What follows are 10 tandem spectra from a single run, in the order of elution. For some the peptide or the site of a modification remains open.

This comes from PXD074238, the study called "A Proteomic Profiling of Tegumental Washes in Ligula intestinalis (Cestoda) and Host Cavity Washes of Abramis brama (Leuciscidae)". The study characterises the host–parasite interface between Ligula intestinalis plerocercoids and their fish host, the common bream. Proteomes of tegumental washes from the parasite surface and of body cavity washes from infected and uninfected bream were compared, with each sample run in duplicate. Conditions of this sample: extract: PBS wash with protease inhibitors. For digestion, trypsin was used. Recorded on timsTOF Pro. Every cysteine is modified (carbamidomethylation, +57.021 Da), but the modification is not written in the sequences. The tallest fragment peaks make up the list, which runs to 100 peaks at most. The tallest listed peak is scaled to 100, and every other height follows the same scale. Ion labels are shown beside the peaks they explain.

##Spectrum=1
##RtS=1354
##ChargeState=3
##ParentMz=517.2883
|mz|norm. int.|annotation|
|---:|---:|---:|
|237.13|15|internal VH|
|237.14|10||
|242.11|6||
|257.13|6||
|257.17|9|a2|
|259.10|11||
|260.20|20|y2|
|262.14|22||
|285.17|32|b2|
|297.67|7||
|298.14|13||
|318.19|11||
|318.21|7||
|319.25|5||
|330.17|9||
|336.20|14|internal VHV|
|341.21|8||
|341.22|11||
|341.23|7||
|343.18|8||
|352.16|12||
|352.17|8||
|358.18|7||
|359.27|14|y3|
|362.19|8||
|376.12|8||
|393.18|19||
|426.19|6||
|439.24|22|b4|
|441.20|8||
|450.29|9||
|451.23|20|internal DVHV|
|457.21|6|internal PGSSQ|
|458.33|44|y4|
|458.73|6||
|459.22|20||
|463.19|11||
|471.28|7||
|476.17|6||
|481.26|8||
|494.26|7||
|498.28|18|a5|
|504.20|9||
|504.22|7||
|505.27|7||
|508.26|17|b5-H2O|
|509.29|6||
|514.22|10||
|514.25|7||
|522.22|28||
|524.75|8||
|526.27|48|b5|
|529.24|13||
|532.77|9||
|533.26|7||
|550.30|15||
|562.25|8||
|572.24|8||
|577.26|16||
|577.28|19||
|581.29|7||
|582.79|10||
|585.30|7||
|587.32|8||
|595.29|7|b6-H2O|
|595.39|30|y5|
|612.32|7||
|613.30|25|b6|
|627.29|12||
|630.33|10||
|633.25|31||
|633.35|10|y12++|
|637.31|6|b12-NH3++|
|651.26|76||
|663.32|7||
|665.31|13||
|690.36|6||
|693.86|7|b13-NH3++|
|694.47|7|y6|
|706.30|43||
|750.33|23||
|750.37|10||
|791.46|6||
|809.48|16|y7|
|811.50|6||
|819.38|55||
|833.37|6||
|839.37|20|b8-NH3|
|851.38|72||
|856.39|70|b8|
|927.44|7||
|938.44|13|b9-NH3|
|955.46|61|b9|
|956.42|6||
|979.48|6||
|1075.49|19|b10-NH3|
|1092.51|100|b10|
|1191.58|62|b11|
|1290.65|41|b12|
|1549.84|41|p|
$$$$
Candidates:
1) RQPGSSQDVHVVLK, 0.99
Formula: C66H112N22O21 | Monoisotopic mass: 1548.8372 Da | Bond coverage: 10 of 13 | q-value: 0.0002 | Measured neutral mass: 1548.843 Da

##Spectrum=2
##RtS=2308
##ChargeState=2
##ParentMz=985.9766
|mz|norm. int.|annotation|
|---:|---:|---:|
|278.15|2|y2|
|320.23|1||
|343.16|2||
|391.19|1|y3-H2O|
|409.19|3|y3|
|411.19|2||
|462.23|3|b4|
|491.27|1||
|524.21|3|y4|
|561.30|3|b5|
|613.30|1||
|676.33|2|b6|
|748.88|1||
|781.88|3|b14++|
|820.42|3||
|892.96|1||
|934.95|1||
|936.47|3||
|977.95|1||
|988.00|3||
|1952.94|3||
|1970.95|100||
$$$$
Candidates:
1) ADFKVDQDTTVQVDMMK, 0.90
Formula: C83H135N21O30S2 | Monoisotopic mass: 1969.9125 Da | Bond coverage: 6 of 16 | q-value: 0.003 | Measured neutral mass: 1969.939 Da

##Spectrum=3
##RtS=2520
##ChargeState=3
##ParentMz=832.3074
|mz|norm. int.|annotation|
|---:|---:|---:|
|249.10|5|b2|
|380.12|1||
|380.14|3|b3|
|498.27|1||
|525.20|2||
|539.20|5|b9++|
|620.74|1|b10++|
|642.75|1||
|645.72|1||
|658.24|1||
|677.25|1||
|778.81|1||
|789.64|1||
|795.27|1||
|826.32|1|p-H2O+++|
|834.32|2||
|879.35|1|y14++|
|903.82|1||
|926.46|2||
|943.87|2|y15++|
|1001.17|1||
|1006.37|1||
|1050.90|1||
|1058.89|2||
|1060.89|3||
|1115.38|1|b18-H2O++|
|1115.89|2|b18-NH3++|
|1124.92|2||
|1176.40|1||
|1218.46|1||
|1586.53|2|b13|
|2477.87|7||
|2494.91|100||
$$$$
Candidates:
1) (-17.03)-QHMDNEMAHYACDCWDAETK, 0.90
Formula: C102H143N29O37S4 | Monoisotopic mass: 2493.9083 Da | Bond coverage: 7 of 19 | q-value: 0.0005 | Measured neutral mass: 2493.900 Da

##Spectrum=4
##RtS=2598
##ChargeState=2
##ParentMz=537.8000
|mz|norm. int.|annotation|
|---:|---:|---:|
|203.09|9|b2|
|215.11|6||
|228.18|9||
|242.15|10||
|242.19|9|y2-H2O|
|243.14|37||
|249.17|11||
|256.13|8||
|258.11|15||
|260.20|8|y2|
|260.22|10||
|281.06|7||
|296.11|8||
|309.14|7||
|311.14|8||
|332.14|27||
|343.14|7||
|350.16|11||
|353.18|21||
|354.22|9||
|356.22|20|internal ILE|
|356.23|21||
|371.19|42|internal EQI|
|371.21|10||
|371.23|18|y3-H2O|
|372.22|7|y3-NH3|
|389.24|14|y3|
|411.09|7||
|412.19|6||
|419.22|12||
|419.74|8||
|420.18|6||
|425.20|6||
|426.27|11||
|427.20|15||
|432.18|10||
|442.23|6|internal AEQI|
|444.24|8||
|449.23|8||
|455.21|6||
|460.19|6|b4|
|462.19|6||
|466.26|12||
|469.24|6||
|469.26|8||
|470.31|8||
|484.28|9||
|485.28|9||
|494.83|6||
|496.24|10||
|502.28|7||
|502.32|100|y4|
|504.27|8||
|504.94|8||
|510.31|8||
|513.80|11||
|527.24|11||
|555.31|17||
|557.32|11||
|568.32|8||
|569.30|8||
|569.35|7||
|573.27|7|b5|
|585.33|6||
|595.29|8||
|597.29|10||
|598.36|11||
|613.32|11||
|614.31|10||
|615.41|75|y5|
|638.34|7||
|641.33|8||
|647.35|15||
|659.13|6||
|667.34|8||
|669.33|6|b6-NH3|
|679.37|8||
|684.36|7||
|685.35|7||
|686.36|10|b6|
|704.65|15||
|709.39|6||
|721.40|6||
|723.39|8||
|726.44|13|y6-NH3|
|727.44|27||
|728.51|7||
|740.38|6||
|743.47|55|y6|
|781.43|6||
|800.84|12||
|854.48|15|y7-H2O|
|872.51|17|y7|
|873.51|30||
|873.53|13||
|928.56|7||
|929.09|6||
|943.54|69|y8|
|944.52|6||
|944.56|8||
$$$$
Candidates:
1) MAEQILELK, 0.99
Formula: C47H83N11O15S | Monoisotopic mass: 1073.5791 Da | Bond coverage: 7 of 8 | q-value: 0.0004 | Measured neutral mass: 1073.585 Da

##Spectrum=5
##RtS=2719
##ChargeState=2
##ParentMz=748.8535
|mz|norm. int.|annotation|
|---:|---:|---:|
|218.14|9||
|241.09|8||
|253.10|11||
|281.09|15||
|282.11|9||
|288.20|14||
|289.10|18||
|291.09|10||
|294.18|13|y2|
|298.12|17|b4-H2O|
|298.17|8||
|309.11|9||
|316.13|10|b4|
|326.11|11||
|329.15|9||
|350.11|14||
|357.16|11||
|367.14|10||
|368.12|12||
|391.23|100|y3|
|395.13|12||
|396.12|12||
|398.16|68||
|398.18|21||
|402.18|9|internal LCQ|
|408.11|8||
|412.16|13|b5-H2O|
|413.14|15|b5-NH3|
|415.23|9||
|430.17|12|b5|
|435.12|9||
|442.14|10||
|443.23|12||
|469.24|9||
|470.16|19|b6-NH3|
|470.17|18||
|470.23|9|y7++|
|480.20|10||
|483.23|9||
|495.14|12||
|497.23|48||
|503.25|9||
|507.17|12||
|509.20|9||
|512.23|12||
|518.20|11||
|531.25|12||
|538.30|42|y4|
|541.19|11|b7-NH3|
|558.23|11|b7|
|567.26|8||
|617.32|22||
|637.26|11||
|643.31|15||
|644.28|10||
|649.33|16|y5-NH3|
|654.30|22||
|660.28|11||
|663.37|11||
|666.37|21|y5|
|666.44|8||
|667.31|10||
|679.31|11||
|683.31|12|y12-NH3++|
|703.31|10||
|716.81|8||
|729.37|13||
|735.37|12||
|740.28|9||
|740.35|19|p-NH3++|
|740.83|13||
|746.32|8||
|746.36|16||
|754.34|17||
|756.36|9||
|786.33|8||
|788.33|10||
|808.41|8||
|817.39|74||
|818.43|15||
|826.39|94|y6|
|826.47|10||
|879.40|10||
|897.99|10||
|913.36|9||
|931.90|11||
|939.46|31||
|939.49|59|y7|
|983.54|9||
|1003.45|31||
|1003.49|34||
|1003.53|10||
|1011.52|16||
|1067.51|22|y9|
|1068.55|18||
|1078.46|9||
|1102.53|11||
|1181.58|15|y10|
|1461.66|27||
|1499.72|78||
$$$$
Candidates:
1) GGNSNGALCQFPFK, 0.99
Formula: C65H97N19O20S | Monoisotopic mass: 1495.6878 Da | Bond coverage: 8 of 13 | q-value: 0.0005 | Measured neutral mass: 1495.692 Da

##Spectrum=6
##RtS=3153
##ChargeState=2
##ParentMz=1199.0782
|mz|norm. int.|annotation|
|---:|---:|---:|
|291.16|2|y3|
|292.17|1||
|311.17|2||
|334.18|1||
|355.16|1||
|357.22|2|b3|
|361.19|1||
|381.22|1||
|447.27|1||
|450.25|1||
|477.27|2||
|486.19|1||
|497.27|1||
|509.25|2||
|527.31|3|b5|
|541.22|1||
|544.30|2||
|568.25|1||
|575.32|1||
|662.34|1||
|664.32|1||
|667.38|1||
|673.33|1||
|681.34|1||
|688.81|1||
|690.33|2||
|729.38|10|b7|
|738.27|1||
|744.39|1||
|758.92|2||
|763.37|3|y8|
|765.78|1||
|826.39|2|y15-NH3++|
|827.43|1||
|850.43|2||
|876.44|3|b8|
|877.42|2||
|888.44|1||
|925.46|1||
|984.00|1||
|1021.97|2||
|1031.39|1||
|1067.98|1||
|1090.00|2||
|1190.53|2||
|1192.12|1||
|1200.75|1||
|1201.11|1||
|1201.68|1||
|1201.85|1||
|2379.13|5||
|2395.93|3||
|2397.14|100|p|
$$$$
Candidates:
1) VKEIGSDFLNCEIENGGMLGSK, 0.90
Formula: C101H165N27O36S2 | Monoisotopic mass: 2396.1352 Da | Bond coverage: 6 of 21 | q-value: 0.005 | Measured neutral mass: 2396.142 Da

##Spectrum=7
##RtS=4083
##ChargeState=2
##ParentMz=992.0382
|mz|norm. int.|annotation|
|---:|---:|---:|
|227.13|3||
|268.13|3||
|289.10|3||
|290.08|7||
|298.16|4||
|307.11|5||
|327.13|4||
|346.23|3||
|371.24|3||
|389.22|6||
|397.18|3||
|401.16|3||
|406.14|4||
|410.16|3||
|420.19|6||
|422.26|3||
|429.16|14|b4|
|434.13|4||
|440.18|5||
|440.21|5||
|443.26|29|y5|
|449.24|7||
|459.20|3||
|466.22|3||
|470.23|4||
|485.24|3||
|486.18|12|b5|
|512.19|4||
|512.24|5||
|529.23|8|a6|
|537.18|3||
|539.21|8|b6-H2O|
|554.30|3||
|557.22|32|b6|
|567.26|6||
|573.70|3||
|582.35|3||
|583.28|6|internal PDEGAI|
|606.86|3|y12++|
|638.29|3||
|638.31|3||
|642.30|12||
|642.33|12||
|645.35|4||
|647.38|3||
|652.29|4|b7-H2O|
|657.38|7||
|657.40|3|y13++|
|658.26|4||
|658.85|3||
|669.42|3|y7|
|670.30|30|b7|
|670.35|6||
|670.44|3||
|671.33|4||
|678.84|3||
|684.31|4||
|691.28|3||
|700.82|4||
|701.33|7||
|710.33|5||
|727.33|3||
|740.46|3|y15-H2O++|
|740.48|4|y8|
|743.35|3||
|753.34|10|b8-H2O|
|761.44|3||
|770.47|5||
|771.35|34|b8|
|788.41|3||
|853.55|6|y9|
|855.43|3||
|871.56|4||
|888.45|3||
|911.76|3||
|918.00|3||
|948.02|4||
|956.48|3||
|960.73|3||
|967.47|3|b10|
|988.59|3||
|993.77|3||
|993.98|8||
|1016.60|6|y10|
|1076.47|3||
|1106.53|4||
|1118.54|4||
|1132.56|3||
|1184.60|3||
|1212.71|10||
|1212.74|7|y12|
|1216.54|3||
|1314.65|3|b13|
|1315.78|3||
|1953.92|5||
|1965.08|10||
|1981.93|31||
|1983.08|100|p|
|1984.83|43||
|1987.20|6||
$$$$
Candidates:
1) SPDEGAITPVYLALLPAGAK, 0.99
Formula: C91H147N21O28 | Monoisotopic mass: 1982.0724 Da | Bond coverage: 10 of 19 | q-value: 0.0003 | Measured neutral mass: 1982.062 Da

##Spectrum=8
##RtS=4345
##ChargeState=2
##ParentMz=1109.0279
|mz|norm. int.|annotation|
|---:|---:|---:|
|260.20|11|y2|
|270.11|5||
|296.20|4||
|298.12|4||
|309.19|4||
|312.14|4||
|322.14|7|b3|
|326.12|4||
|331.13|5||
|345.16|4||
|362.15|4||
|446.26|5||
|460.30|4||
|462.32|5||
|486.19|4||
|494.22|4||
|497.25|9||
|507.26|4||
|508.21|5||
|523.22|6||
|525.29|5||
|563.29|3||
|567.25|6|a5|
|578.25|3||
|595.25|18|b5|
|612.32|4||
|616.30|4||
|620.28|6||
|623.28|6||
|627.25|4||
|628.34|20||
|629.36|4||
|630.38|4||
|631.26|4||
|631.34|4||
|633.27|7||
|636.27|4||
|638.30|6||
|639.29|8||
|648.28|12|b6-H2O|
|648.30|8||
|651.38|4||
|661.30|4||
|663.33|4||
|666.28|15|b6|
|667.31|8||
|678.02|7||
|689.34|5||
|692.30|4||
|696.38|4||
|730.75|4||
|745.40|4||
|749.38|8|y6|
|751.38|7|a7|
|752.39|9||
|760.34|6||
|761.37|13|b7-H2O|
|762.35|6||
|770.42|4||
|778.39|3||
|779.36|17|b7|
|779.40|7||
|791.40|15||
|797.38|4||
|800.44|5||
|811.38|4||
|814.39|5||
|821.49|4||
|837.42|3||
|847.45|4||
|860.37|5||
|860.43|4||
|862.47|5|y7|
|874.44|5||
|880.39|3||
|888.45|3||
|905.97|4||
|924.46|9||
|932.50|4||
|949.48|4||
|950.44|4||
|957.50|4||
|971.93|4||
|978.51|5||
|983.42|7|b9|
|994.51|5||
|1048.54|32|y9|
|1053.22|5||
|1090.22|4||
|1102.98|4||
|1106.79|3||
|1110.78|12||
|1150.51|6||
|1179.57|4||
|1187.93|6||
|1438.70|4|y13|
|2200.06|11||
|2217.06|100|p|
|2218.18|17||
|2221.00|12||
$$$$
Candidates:
1) GYTSWAIGM(+15.99)SVADLCESILK, 0.90
Formula: C97H153N23O32S2 | Monoisotopic mass: 2216.0493 Da | Bond coverage: 9 of 19 | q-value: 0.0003 | Measured neutral mass: 2216.041 Da

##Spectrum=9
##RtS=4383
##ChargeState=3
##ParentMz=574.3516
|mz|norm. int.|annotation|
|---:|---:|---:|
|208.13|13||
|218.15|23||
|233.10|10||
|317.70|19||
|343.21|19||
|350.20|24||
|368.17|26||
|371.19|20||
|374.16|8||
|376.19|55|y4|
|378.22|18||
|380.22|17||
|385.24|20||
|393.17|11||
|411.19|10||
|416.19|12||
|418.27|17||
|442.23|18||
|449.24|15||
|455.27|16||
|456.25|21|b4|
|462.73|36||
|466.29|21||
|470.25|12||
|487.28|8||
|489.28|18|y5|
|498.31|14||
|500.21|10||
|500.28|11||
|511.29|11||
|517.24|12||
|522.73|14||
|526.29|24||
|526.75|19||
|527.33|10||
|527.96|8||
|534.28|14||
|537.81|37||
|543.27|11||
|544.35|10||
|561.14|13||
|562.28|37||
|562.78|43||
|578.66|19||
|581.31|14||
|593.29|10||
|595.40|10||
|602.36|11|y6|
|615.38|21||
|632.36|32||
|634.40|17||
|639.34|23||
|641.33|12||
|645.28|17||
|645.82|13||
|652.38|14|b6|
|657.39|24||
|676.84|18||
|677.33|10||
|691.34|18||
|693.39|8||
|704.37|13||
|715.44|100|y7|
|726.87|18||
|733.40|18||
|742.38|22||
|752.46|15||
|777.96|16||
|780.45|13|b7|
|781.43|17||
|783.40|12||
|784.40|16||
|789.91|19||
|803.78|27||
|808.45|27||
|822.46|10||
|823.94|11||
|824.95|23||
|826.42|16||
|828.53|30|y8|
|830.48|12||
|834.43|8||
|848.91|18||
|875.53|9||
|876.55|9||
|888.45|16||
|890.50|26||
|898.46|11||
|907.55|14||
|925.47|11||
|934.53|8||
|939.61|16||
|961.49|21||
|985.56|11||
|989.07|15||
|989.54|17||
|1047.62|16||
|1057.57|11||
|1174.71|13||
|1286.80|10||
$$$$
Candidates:
1) RLEGVPQILILLSGGR, 0.45
2) RLEGVPQLLILLSGGR, 0.45
Measured neutral mass: 1720.033 Da

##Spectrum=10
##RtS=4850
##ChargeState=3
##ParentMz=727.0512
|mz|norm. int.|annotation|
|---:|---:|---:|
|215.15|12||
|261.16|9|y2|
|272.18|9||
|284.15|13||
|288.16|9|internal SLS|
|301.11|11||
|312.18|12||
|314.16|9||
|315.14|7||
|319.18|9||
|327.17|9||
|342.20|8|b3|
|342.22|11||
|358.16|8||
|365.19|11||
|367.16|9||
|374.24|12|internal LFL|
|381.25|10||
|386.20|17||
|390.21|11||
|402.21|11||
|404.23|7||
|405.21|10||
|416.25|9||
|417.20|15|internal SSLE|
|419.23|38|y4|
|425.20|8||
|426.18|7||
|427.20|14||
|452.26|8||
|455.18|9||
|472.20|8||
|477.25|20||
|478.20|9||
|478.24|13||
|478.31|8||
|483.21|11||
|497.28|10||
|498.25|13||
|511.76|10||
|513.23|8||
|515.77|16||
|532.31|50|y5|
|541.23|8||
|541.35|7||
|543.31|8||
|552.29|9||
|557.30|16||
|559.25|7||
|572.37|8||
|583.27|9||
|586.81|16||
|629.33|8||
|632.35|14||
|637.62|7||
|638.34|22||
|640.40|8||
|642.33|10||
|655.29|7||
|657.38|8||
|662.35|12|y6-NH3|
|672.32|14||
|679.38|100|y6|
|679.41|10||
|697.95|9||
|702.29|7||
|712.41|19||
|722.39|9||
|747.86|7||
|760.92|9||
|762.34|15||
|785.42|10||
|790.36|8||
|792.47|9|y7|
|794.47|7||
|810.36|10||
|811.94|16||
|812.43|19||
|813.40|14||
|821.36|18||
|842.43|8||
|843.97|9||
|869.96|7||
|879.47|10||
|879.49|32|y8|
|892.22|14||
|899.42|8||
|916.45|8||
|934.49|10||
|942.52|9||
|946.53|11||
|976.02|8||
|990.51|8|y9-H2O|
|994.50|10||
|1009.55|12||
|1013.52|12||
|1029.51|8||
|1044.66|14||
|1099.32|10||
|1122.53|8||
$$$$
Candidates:
1) VIENLDSLSSLESLFLGTNK, 0.90
Formula: C96H159N23O34 | Monoisotopic mass: 2178.1420 Da | Bond coverage: 7 of 19 | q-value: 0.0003 | Measured neutral mass: 2178.132 Da